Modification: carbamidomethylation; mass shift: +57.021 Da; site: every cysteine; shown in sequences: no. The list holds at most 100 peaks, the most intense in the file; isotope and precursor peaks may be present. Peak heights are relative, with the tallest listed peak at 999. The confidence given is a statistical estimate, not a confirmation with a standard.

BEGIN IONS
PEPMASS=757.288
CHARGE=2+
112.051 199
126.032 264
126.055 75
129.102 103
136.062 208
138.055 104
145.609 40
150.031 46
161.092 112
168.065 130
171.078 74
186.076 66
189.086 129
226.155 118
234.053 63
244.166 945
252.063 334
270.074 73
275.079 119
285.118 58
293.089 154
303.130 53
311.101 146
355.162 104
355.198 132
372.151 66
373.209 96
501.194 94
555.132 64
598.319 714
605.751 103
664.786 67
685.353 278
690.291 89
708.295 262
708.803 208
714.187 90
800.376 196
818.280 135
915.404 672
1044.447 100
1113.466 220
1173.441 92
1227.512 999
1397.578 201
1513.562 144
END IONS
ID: STNS(+79.97)EDDSPQEPK
Match probability: 0.99
Elemental formula: C56H89N16O31P | Calculated monoisotopic mass: 1512.5617 Da | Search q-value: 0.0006 | Residues whose order the peaks leave open: S1-T2, P9-Q10, P12-K13
Peaks accounted for: 129.102 y1-H2O, 161.092 a2, 171.078 b2-H2O, 189.086 b2, 226.155 y2-H2O, 244.166 y2, 285.118 b3-H2O, 303.130 b3, 355.162 internal PQE, 355.198 y3-H2O, 372.151 b4-H3PO4, 373.209 y3, 501.194 b5-H3PO4, 598.319 y5, 664.786 y12-H3PO4^2, 685.353 y6, 708.295 precursor-H3PO4^2, 708.803 precursor-H3PO4^2 13C, 800.376 y7, 818.280 b8-H3PO4, 915.404 y8, 1044.447 y9, 1113.466 y10-H3PO4, 1227.512 y11-H3PO4, 1513.562 precursor

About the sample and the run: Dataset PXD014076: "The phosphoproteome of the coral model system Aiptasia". The biological source of the sample is Exaiptasia diaphana. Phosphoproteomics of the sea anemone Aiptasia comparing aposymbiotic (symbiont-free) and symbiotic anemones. Digest: trypsin. Fragment peaks have been charge-reduced to 1+ wherever their charge could be determined.